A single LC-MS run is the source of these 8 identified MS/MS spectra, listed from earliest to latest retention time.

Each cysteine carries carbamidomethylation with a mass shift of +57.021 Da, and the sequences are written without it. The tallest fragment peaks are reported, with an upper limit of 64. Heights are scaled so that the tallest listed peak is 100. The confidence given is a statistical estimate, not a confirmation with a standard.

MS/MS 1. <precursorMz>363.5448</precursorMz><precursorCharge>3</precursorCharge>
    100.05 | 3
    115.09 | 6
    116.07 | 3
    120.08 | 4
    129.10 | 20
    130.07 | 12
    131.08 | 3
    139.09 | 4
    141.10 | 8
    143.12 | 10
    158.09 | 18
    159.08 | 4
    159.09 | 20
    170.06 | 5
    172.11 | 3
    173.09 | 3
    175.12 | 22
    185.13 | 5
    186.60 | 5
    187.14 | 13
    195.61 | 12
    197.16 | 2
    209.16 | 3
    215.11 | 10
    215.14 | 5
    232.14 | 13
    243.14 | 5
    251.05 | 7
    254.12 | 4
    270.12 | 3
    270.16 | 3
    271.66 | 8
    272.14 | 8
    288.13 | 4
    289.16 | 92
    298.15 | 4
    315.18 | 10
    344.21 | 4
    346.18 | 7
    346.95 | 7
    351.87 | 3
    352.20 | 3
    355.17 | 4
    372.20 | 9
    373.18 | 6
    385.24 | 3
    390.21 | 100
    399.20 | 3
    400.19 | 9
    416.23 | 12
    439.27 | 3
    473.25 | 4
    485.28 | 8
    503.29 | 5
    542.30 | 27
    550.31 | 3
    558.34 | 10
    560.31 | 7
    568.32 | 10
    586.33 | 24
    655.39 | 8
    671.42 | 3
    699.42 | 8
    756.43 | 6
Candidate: KWTLGLTGGR
Probability correct: 99%
Formula: C49H81N15O13 | Error: -1.2 ppm | Neutral mass: 1087.613 Da
Identified fragments:
    100.05 | 3 "unknown"
    115.09 | 6 "unknown"
    116.07 | 3 "unknown"
    120.08 | 4 "unknown"
    129.10 | 20 "unknown"
    130.07 | 12 "unknown"
    131.08 | 3 "internal-TG-CO"
    139.09 | 4 "unknown"
    141.10 | 8 "unknown"
    143.12 | 10 "unknown"
    158.09 | 18 "b(2)++"
    159.08 | 4 "internal-TG"
    159.09 | 20 "immonium W"
    170.06 | 5 "unknown"
    172.11 | 3 "unknown"
    173.09 | 3 "unknown"
    175.12 | 22 "y(1)"
    185.13 | 5 "unknown"
    186.60 | 5 "y(4)-H2O++"
    187.14 | 13 "internal-TL-CO"
    195.61 | 12 "y(4)++"
    197.16 | 2 "unknown"
    209.16 | 3 "unknown"
    215.11 | 10 "y(2)-NH3"
    215.14 | 5 "internal-TL"
    232.14 | 13 "y(2)"
    243.14 | 5 "y(5)-H2O++"
    251.05 | 7 "unknown"
    254.12 | 4 "unknown"
    270.12 | 3 "internal-WT-H2O"
    270.16 | 3 "unknown"
    271.66 | 8 "y(6)-H2O++"
    272.14 | 8 "y(3)-NH3"
    288.13 | 4 "internal-WT"
    289.16 | 92 "y(3)"
    298.15 | 4 "b(2)-NH3"
    315.18 | 10 "b(2)"
    344.21 | 4 "unknown"
    346.18 | 7 "unknown"
    346.95 | 7 "unknown"
    351.87 | 3 "unknown"
    352.20 | 3 "unknown"
    355.17 | 4 "unknown"
    372.20 | 9 "y(4)-H2O"
    373.18 | 6 "y(4)-NH3"
    385.24 | 3 "internal-TLGL"
    390.21 | 100 "y(4)"
    399.20 | 3 "b(3)-NH3"
    400.19 | 9 "unknown"
    416.23 | 12 "b(3)"
    439.27 | 3 "unknown"
    473.25 | 4 "unknown"
    485.28 | 8 "y(5)-H2O"
    503.29 | 5 "y(5)"
    542.30 | 27 "y(6)-H2O"
    550.31 | 3 "unknown"
    558.34 | 10 "a(5)"
    560.31 | 7 "y(6)"
    568.32 | 10 "b(5)-H2O"
    586.33 | 24 "b(5)"
    655.39 | 8 "y(7)-H2O"
    671.42 | 3 "a(6)"
    699.42 | 8 "b(6)"
    756.43 | 6 "y(8)-H2O"

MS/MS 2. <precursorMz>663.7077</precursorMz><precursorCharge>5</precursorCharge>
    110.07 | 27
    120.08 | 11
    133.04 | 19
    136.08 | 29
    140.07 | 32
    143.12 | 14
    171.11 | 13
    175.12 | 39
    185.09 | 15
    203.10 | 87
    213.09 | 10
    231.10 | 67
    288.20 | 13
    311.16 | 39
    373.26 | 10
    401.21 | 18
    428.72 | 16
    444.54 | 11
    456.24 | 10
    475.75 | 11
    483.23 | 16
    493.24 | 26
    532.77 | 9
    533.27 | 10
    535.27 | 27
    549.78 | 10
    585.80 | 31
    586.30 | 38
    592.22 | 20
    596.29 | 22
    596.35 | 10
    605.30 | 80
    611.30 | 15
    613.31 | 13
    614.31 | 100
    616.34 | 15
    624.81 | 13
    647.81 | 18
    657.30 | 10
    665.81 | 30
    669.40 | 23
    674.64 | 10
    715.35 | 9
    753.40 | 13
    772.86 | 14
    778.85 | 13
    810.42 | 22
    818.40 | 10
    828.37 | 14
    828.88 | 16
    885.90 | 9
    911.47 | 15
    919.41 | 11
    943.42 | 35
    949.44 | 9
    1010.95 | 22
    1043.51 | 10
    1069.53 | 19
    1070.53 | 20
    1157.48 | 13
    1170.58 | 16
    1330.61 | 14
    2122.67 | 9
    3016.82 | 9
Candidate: TEVGYSHGIVHNPSYEDVCTGTTGHNEVVR
Probability correct: 90%
Formula: C140H212N42O50S | Error: -1.1 ppm | Neutral mass: 3313.502 Da
Identified fragments:
    110.07 | 27 "immonium H"
    120.08 | 11 "unknown"
    133.04 | 19 "immonium C(cam)"
    136.08 | 29 "immonium Y"
    140.07 | 32 "unknown"
    143.12 | 14 "internal-GI-CO"
    171.11 | 13 "internal-GI"
    175.12 | 39 "y(1)"
    185.09 | 15 "internal-PS"
    203.10 | 87 "a(2)"
    213.09 | 10 "b(2)-H2O"
    231.10 | 67 "b(2)"
    288.20 | 13 "unknown"
    311.16 | 39 "unknown"
    373.26 | 10 "y(3)"
    401.21 | 18 "unknown"
    428.72 | 16 "unknown"
    444.54 | 11 "unknown"
    456.24 | 10 "y(8)++"
    475.75 | 11 "unknown"
    483.23 | 16 "unknown"
    493.24 | 26 "unknown"
    532.77 | 9 "unknown"
    533.27 | 10 "unknown"
    535.27 | 27 "y(10)++"
    549.78 | 10 "unknown"
    585.80 | 31 "y(11)++"
    586.30 | 38 "y(11)++ isotope"
    592.22 | 20 "internal-PSYED"
    596.29 | 22 "unknown"
    596.35 | 10 "unknown"
    605.30 | 80 "unknown"
    611.30 | 15 "unknown"
    613.31 | 13 "unknown"
    614.31 | 100 "unknown"
    616.34 | 15 "y(5)"
    624.81 | 13 "unknown"
    647.81 | 18 "b(12)++"
    657.30 | 10 "y(12)-NH3++"
    665.81 | 30 "y(12)++"
    669.40 | 23 "unknown"
    674.64 | 10 "unknown"
    715.35 | 9 "y(13)++"
    753.40 | 13 "y(6)"
    772.86 | 14 "y(14)++"
    778.85 | 13 "unknown"
    810.42 | 22 "y(7)"
    818.40 | 10 "unknown"
    828.37 | 14 "y(15)-H2O++"
    828.88 | 16 "y(15)-H2O++ isotope"
    885.90 | 9 "b(16)++"
    911.47 | 15 "y(8)"
    919.41 | 11 "unknown"
    943.42 | 35 "b(17)++"
    949.44 | 9 "unknown"
    1010.95 | 22 "y(18)++"
    1043.51 | 10 "b(10)"
    1069.53 | 19 "y(10)"
    1070.53 | 20 "y(10) isotope"
    1157.48 | 13 "unknown"
    1170.58 | 16 "y(11)"
    1330.61 | 14 "y(12)"
    2122.67 | 9 "unknown"
    3016.82 | 9 "unknown"

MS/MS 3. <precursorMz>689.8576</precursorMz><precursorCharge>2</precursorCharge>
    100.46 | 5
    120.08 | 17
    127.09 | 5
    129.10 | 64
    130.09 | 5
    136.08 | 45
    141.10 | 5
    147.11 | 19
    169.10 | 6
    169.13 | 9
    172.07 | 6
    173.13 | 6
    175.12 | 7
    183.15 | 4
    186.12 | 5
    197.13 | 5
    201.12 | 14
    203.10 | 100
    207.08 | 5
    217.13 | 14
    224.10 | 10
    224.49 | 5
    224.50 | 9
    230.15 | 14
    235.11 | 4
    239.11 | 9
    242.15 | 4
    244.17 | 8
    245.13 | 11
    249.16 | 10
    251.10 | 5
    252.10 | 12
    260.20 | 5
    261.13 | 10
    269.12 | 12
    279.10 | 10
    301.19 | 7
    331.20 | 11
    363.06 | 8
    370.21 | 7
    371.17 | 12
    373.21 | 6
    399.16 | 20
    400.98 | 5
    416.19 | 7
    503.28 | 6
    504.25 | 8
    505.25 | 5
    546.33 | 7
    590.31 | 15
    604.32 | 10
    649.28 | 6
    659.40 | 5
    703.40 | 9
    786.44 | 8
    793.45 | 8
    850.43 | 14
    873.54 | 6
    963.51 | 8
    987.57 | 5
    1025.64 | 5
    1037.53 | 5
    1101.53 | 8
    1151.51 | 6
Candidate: NGPFIM[+15.9949]LSATKPS
Probability correct: 99%
Formula: C61H99N15O19S | Error: +3.2 ppm | Neutral mass: 1377.701 Da
Identified fragments:
    100.46 | 5 "unknown"
    120.08 | 17 "immonium F"
    127.09 | 5 "unknown"
    129.10 | 64 "unknown"
    130.09 | 5 "unknown"
    136.08 | 45 "unknown"
    141.10 | 5 "unknown"
    147.11 | 19 "unknown"
    169.10 | 6 "unknown"
    169.13 | 9 "unknown"
    172.07 | 6 "b(2)"
    173.13 | 6 "unknown"
    175.12 | 7 "unknown"
    183.15 | 4 "unknown"
    186.12 | 5 "unknown"
    197.13 | 5 "unknown"
    201.12 | 14 "unknown"
    203.10 | 100 "y(2)"
    207.08 | 5 "unknown"
    217.13 | 14 "unknown"
    224.10 | 10 "unknown"
    224.49 | 5 "unknown"
    224.50 | 9 "unknown"
    230.15 | 14 "unknown"
    235.11 | 4 "unknown"
    239.11 | 9 "unknown"
    242.15 | 4 "unknown"
    244.17 | 8 "unknown"
    245.13 | 11 "unknown"
    249.16 | 10 "unknown"
    251.10 | 5 "unknown"
    252.10 | 12 "b(3)-NH3"
    260.20 | 5 "unknown"
    261.13 | 10 "unknown"
    269.12 | 12 "b(3)"
    279.10 | 10 "unknown"
    301.19 | 7 "internal-ATK"
    331.20 | 11 "y(3)"
    363.06 | 8 "unknown"
    370.21 | 7 "unknown"
    371.17 | 12 "unknown"
    373.21 | 6 "internal-LSAT"
    399.16 | 20 "b(4)-NH3"
    400.98 | 5 "unknown"
    416.19 | 7 "b(4)"
    503.28 | 6 "y(5)"
    504.25 | 8 "unknown"
    505.25 | 5 "internal-PFIM[+15.9949]"
    546.33 | 7 "unknown"
    590.31 | 15 "y(6)"
    604.32 | 10 "y(11)++"
    649.28 | 6 "unknown"
    659.40 | 5 "unknown"
    703.40 | 9 "y(7)"
    786.44 | 8 "y(8)-CH4SO"
    793.45 | 8 "unknown"
    850.43 | 14 "y(8)"
    873.54 | 6 "unknown"
    963.51 | 8 "y(9)"
    987.57 | 5 "unknown"
    1025.64 | 5 "unknown"
    1037.53 | 5 "unknown"
    1101.53 | 8 "unknown"
    1151.51 | 6 "unknown"

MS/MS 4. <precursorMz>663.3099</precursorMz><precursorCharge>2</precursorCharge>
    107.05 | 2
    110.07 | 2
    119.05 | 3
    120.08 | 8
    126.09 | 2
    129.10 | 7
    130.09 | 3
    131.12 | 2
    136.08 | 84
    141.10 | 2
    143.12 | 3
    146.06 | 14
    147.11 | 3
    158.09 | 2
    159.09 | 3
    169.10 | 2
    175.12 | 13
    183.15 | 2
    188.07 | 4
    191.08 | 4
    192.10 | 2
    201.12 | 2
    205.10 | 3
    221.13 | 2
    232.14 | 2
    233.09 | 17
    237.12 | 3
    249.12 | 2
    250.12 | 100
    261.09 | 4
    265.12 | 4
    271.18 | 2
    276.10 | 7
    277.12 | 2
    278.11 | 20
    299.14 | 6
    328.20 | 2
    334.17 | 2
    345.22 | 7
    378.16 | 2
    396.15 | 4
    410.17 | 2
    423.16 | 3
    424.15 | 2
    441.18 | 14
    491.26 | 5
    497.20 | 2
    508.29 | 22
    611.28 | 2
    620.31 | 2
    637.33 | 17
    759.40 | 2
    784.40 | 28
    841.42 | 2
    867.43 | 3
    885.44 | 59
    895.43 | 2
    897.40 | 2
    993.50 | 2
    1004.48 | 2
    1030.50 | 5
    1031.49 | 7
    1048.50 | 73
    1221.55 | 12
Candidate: NYYTFEYGLR
Probability correct: 99%
Formula: C63H84N14O18 | Error: -2.7 ppm | Neutral mass: 1324.605 Da
Identified fragments:
    107.05 | 2 "unknown"
    110.07 | 2 "unknown"
    119.05 | 3 "unknown"
    120.08 | 8 "immonium F"
    126.09 | 2 "unknown"
    129.10 | 7 "unknown"
    130.09 | 3 "unknown"
    131.12 | 2 "unknown"
    136.08 | 84 "immonium Y"
    141.10 | 2 "unknown"
    143.12 | 3 "unknown"
    146.06 | 14 "unknown"
    147.11 | 3 "unknown"
    158.09 | 2 "y(1)-NH3"
    159.09 | 3 "unknown"
    169.10 | 2 "unknown"
    175.12 | 13 "y(1)"
    183.15 | 2 "unknown"
    188.07 | 4 "unknown"
    191.08 | 4 "unknown"
    192.10 | 2 "unknown"
    201.12 | 2 "unknown"
    205.10 | 3 "unknown"
    221.13 | 2 "internal-TF-CO"
    232.14 | 2 "unknown"
    233.09 | 17 "unknown"
    237.12 | 3 "internal-YT-CO"
    249.12 | 2 "internal-TF"
    250.12 | 100 "a(2)"
    261.09 | 4 "b(2)-NH3"
    265.12 | 4 "internal-YT"
    271.18 | 2 "y(2)-NH3"
    276.10 | 7 "unknown"
    277.12 | 2 "internal-FE"
    278.11 | 20 "b(2)"
    299.14 | 6 "unknown"
    328.20 | 2 "y(3)-NH3"
    334.17 | 2 "internal-YGL"
    345.22 | 7 "y(3)"
    378.16 | 2 "internal-TFE"
    396.15 | 4 "unknown"
    410.17 | 2 "unknown"
    423.16 | 3 "b(3)-H2O"
    424.15 | 2 "b(3)-NH3"
    441.18 | 14 "b(3)"
    491.26 | 5 "y(4)-NH3"
    497.20 | 2 "internal-FEYG"
    508.29 | 22 "y(4)"
    611.28 | 2 "unknown"
    620.31 | 2 "unknown"
    637.33 | 17 "y(5)"
    759.40 | 2 "unknown"
    784.40 | 28 "y(6)"
    841.42 | 2 "unknown"
    867.43 | 3 "y(7)-H2O"
    885.44 | 59 "y(7)"
    895.43 | 2 "unknown"
    897.40 | 2 "unknown"
    993.50 | 2 "unknown"
    1004.48 | 2 "unknown"
    1030.50 | 5 "y(8)-H2O"
    1031.49 | 7 "unknown"
    1048.50 | 73 "y(8)"
    1221.55 | 12 "unknown"

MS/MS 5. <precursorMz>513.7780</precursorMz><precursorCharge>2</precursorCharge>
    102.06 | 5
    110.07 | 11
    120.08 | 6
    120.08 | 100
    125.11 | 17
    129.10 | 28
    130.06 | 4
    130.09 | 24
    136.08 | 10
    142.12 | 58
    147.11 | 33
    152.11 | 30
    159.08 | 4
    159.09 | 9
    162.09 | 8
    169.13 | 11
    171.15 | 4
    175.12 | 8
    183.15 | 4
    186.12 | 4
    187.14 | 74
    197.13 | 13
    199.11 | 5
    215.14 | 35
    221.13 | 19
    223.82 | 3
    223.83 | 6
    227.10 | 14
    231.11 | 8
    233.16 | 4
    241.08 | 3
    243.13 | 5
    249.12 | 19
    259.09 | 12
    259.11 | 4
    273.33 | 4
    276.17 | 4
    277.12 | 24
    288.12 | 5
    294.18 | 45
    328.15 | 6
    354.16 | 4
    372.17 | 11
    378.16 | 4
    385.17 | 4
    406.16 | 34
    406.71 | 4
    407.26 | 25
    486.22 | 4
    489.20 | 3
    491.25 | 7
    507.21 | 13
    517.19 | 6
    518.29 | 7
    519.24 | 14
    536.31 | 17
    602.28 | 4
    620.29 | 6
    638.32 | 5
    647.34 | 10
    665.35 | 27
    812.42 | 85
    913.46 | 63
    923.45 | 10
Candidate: FTLEELFK
Probability correct: 99%
Formula: C50H75N9O14 | Error: -1.9 ppm | Neutral mass: 1025.541 Da
Identified fragments:
    102.06 | 5 "immonium E"
    110.07 | 11 "unknown"
    120.08 | 6 "unknown"
    120.08 | 100 "immonium F"
    125.11 | 17 "unknown"
    129.10 | 28 "y(1)-H2O"
    130.06 | 4 "unknown"
    130.09 | 24 "y(1)-NH3"
    136.08 | 10 "unknown"
    142.12 | 58 "unknown"
    147.11 | 33 "y(1)"
    152.11 | 30 "unknown"
    159.08 | 4 "unknown"
    159.09 | 9 "unknown"
    162.09 | 8 "unknown"
    169.13 | 11 "unknown"
    171.15 | 4 "unknown"
    175.12 | 8 "unknown"
    183.15 | 4 "unknown"
    186.12 | 4 "unknown"
    187.14 | 74 "unknown"
    197.13 | 13 "unknown"
    199.11 | 5 "unknown"
    215.14 | 35 "unknown"
    221.13 | 19 "a(2)"
    223.82 | 3 "unknown"
    223.83 | 6 "unknown"
    227.10 | 14 "unknown"
    231.11 | 8 "b(2)-H2O"
    233.16 | 4 "unknown"
    241.08 | 3 "unknown"
    243.13 | 5 "unknown"
    249.12 | 19 "b(2)"
    259.09 | 12 "unknown"
    259.11 | 4 "unknown"
    273.33 | 4 "unknown"
    276.17 | 4 "y(2)-H2O"
    277.12 | 24 "unknown"
    288.12 | 5 "unknown"
    294.18 | 45 "y(2)"
    328.15 | 6 "unknown"
    354.16 | 4 "internal-LEE-H2O"
    372.17 | 11 "internal-LEE"
    378.16 | 4 "unknown"
    385.17 | 4 "unknown"
    406.16 | 34 "unknown"
    406.71 | 4 "unknown"
    407.26 | 25 "y(3)"
    486.22 | 4 "unknown"
    489.20 | 3 "unknown"
    491.25 | 7 "b(4)"
    507.21 | 13 "unknown"
    517.19 | 6 "unknown"
    518.29 | 7 "y(4)-H2O"
    519.24 | 14 "internal-EELF"
    536.31 | 17 "y(4)"
    602.28 | 4 "b(5)-H2O"
    620.29 | 6 "b(5)"
    638.32 | 5 "unknown"
    647.34 | 10 "y(5)-H2O"
    665.35 | 27 "y(5)"
    812.42 | 85 "unknown"
    913.46 | 63 "unknown"
    923.45 | 10 "unknown"

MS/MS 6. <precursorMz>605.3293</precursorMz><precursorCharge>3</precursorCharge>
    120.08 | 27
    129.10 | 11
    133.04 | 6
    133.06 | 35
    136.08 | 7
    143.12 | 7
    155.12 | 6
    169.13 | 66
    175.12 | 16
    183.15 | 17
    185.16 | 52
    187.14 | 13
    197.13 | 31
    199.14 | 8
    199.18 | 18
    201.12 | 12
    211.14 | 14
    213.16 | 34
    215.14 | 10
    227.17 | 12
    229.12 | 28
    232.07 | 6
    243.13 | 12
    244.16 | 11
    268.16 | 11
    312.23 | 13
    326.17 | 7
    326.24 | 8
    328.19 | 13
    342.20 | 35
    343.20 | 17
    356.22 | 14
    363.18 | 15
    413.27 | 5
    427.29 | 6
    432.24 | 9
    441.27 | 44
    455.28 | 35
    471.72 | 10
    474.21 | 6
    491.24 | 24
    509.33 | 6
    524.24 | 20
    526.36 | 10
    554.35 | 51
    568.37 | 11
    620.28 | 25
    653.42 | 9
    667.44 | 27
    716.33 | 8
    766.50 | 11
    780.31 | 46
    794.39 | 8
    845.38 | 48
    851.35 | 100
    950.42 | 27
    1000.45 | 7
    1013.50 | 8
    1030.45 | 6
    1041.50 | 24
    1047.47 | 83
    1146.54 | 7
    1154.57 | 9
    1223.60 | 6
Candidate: IVVELIVPVACEQGMR picked at isotope +1
Probability correct: 90%
Formula: C79H137N21O23S2 | Neutral mass: 1812.966 Da (M+1 peak)
Identified fragments:
    120.08 | 27 "unknown"
    129.10 | 11 "unknown"
    133.04 | 6 "immonium C(cam)"
    133.06 | 35 "unknown"
    136.08 | 7 "unknown"
    143.12 | 7 "unknown"
    155.12 | 6 "unknown"
    169.13 | 66 "internal-VP-CO"
    175.12 | 16 "y(1)"
    183.15 | 17 "unknown"
    185.16 | 52 "a(2)"
    187.14 | 13 "unknown"
    197.13 | 31 "internal-VP"
    199.14 | 8 "internal-VV"
    199.18 | 18 "internal-LI-CO"
    201.12 | 12 "internal-VE-CO"
    211.14 | 14 "unknown"
    213.16 | 34 "b(2)"
    215.14 | 10 "internal-EL-CO"
    227.17 | 12 "internal-LI"
    229.12 | 28 "internal-VE"
    232.07 | 6 "internal-AC"
    243.13 | 12 "internal-EL"
    244.16 | 11 "unknown"
    268.16 | 11 "internal-PVA"
    312.23 | 13 "b(3)"
    326.17 | 7 "unknown"
    326.24 | 8 "internal-LIV"
    328.19 | 13 "internal-VVE"
    342.20 | 35 "internal-VEL"
    343.20 | 17 "unknown"
    356.22 | 14 "internal-ELI"
    363.18 | 15 "y(3)"
    413.27 | 5 "a(4)"
    427.29 | 6 "unknown"
    432.24 | 9 "unknown"
    441.27 | 44 "b(4)"
    455.28 | 35 "internal-VELI"
    471.72 | 10 "unknown"
    474.21 | 6 "y(4)-NH3"
    491.24 | 24 "y(4)"
    509.33 | 6 "unknown"
    524.24 | 20 "y(9)++"
    526.36 | 10 "a(5)"
    554.35 | 51 "b(5)"
    568.37 | 11 "unknown"
    620.28 | 25 "y(5)"
    653.42 | 9 "unknown"
    667.44 | 27 "b(6)"
    716.33 | 8 "unknown"
    766.50 | 11 "b(7)"
    780.31 | 46 "y(6)"
    794.39 | 8 "unknown"
    845.38 | 48 "unknown"
    851.35 | 100 "y(7)"
    950.42 | 27 "y(8)"
    1000.45 | 7 "unknown"
    1013.50 | 8 "unknown"
    1030.45 | 6 "y(9)-NH3"
    1041.50 | 24 "unknown"
    1047.47 | 83 "y(9)"
    1146.54 | 7 "y(10)"
    1154.57 | 9 "unknown"
    1223.60 | 6 "unknown"

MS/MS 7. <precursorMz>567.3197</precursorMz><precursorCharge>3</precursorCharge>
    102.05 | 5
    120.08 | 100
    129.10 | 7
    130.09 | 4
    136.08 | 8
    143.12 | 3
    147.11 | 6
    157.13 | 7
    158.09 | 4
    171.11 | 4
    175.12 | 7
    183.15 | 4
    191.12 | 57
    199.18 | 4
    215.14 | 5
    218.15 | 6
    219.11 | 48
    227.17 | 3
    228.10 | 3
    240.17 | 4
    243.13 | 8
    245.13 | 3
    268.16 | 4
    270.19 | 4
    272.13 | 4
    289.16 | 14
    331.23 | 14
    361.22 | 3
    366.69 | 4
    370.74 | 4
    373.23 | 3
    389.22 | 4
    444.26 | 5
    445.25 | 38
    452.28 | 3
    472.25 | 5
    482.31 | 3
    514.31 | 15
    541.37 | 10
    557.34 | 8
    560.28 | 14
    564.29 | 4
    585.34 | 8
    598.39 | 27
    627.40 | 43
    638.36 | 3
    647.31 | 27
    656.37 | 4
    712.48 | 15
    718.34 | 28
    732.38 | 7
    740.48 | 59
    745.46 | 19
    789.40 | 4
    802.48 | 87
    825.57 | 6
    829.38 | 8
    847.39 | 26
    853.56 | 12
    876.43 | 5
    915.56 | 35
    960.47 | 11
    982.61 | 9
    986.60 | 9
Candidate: RIPFLLLEASDGVGGR
Probability correct: 99%
Formula: C76H126N22O22 | Error: -2.6 ppm | Neutral mass: 1698.937 Da
Identified fragments:
    102.05 | 5 "immonium E"
    120.08 | 100 "immonium F"
    129.10 | 7 "unknown"
    130.09 | 4 "unknown"
    136.08 | 8 "unknown"
    143.12 | 3 "unknown"
    147.11 | 6 "unknown"
    157.13 | 7 "unknown"
    158.09 | 4 "y(1)-NH3"
    171.11 | 4 "unknown"
    175.12 | 7 "y(1)"
    183.15 | 4 "unknown"
    191.12 | 57 "unknown"
    199.18 | 4 "internal-LL-CO"
    215.14 | 5 "internal-LE-CO"
    218.15 | 6 "unknown"
    219.11 | 48 "unknown"
    227.17 | 3 "internal-LL"
    228.10 | 3 "unknown"
    240.17 | 4 "unknown"
    243.13 | 8 "internal-LE"
    245.13 | 3 "internal-PF"
    268.16 | 4 "unknown"
    270.19 | 4 "b(2)"
    272.13 | 4 "y(3)-NH3"
    289.16 | 14 "y(3)"
    331.23 | 14 "unknown"
    361.22 | 3 "unknown"
    366.69 | 4 "unknown"
    370.74 | 4 "b(6)++"
    373.23 | 3 "unknown"
    389.22 | 4 "unknown"
    444.26 | 5 "unknown"
    445.25 | 38 "y(5)"
    452.28 | 3 "unknown"
    472.25 | 5 "unknown"
    482.31 | 3 "unknown"
    514.31 | 15 "b(4)"
    541.37 | 10 "unknown"
    557.34 | 8 "unknown"
    560.28 | 14 "y(6)"
    564.29 | 4 "unknown"
    585.34 | 8 "unknown"
    598.39 | 27 "unknown"
    627.40 | 43 "b(5)"
    638.36 | 3 "unknown"
    647.31 | 27 "y(7)"
    656.37 | 4 "unknown"
    712.48 | 15 "a(6)"
    718.34 | 28 "y(8)"
    732.38 | 7 "unknown"
    740.48 | 59 "b(6)"
    745.46 | 19 "unknown"
    789.40 | 4 "unknown"
    802.48 | 87 "unknown"
    825.57 | 6 "a(7)"
    829.38 | 8 "y(9)-H2O"
    847.39 | 26 "y(9)"
    853.56 | 12 "b(7)"
    876.43 | 5 "unknown"
    915.56 | 35 "unknown"
    960.47 | 11 "y(10)"
    982.61 | 9 "b(8)"
    986.60 | 9 "unknown"

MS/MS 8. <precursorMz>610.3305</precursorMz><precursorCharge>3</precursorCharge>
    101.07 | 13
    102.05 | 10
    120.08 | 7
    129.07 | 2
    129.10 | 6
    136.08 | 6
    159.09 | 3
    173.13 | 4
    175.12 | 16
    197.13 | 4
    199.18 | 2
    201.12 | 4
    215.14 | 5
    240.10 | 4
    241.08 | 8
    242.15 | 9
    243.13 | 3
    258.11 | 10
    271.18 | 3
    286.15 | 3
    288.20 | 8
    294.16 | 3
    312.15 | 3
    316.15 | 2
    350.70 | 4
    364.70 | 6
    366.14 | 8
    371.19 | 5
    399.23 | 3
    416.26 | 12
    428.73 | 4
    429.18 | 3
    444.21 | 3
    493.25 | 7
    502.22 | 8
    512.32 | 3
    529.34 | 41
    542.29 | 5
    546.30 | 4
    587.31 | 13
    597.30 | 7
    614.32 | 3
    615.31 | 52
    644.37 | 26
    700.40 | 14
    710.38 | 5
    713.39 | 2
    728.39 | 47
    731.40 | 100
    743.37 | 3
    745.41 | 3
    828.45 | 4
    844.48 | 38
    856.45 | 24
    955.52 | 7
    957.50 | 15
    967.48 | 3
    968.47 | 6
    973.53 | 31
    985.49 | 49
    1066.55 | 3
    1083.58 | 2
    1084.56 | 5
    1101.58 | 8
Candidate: ERESLLQEISDLQLR
Probability correct: 99%
Formula: C77H133N23O28 | Error: +0.3 ppm | Neutral mass: 1827.970 Da
Identified fragments:
    101.07 | 13 "immonium Q"
    102.05 | 10 "a(1)"
    120.08 | 7 "unknown"
    129.07 | 2 "unknown"
    129.10 | 6 "unknown"
    136.08 | 6 "unknown"
    159.09 | 3 "unknown"
    173.13 | 4 "internal-SL-CO"
    175.12 | 16 "y(1)"
    197.13 | 4 "unknown"
    199.18 | 2 "unknown"
    201.12 | 4 "internal-SL"
    215.14 | 5 "internal-EI-CO"
    240.10 | 4 "internal-QE-H2O"
    241.08 | 8 "unknown"
    242.15 | 9 "internal-LQ"
    243.13 | 3 "internal-EI"
    258.11 | 10 "internal-QE"
    271.18 | 3 "y(2)-NH3"
    286.15 | 3 "b(2)"
    288.20 | 8 "y(2)"
    294.16 | 3 "unknown"
    312.15 | 3 "unknown"
    316.15 | 2 "internal-ISD"
    350.70 | 4 "unknown"
    364.70 | 6 "b(6)++"
    366.14 | 8 "unknown"
    371.19 | 5 "internal-LQE"
    399.23 | 3 "y(3)-NH3"
    416.26 | 12 "y(3)"
    428.73 | 4 "b(7)++"
    429.18 | 3 "unknown"
    444.21 | 3 "internal-SDLQ"
    493.25 | 7 "b(8)++"
    502.22 | 8 "b(4)"
    512.32 | 3 "y(4)-NH3"
    529.34 | 41 "y(4)"
    542.29 | 5 "y(9)-H2O++"
    546.30 | 4 "unknown"
    587.31 | 13 "a(5)"
    597.30 | 7 "b(5)-H2O"
    614.32 | 3 "unknown"
    615.31 | 52 "b(5)"
    644.37 | 26 "y(5)"
    700.40 | 14 "a(6)"
    710.38 | 5 "b(6)-H2O"
    713.39 | 2 "y(6)-H2O"
    728.39 | 47 "b(6)"
    731.40 | 100 "y(6)"
    743.37 | 3 "unknown"
    745.41 | 3 "unknown"
    828.45 | 4 "a(7)"
    844.48 | 38 "y(7)"
    856.45 | 24 "b(7)"
    955.52 | 7 "y(8)-H2O"
    957.50 | 15 "a(8)"
    967.48 | 3 "b(8)-H2O"
    968.47 | 6 "b(8)-NH3"
    973.53 | 31 "y(8)"
    985.49 | 49 "b(8)"
    1066.55 | 3 "unknown"
    1083.58 | 2 "y(9)-H2O"
    1084.56 | 5 "y(9)-NH3"
    1101.58 | 8 "y(9)"

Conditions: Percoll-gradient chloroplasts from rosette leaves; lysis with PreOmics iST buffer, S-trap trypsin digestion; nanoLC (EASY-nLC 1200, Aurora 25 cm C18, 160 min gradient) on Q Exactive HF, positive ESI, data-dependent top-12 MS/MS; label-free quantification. Conditions of this sample: organism: Arabidopsis thaliana; strain: Col-0; material: purified chloroplasts from rosette leaves; time: about 9 weeks after sowing; medium: potting mix, short day (10 h light); extract: PreOmics iST lysis, S-trap tryptic digest. Protein digestion was performed with trypsin. Data were collected with HCD fragmentation on Q Exactive HF.